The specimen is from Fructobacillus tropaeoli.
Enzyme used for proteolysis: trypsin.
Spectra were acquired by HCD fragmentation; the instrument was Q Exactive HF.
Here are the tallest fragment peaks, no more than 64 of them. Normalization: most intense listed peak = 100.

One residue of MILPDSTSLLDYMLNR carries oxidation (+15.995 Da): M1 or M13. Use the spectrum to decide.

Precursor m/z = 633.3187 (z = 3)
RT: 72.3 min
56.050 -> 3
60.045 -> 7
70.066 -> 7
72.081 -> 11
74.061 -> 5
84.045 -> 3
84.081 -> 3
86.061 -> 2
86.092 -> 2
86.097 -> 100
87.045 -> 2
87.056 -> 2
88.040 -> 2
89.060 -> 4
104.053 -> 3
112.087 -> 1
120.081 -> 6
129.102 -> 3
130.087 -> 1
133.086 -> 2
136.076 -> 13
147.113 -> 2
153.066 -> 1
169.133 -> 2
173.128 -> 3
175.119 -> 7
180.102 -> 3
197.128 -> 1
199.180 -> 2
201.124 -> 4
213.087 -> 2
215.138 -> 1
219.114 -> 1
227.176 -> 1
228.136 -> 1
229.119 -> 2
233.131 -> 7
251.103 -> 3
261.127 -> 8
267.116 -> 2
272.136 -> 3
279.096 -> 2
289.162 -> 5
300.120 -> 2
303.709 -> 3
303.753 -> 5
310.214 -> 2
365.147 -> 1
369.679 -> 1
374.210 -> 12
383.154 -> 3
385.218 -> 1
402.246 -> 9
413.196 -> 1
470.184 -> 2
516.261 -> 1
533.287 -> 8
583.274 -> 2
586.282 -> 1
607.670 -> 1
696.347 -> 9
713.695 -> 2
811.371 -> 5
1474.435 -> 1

The modification is assigned to M1: M[Oxidation]ILPDSTSLLDYMLNR. With the modification on M1 there is a fit to b3 at 374.210, y4 at 533.287 and y5 at 696.347; with it on M13 there is not.

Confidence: very strong
Labelled peaks:
S immonium: 60.045
P immonium: 70.066
T immonium: 74.061
L/I immonium: 86.097
N immonium: 87.056
D immonium: 88.040
M immonium: 104.053
R-17 immonium: 112.087
Y immonium: 136.076
int(SL-28): 173.128
y1: 175.119
b2-64: 197.128
int(IL-28): 199.180
int(SL): 201.124
int(PD): 213.087
int(IL): 227.176
int(LN): 228.136
int(LD): 229.119
a2: 233.131
int(DY-28): 251.103
b2: 261.127
y2-17: 272.136
int(DY): 279.096
y2: 289.162
int(PDS): 300.120
b3-64: 310.214
b3: 374.210
y3-17: 385.218
y3: 402.246
y4-17: 516.261
y4: 533.287
y5: 696.347
y6: 811.371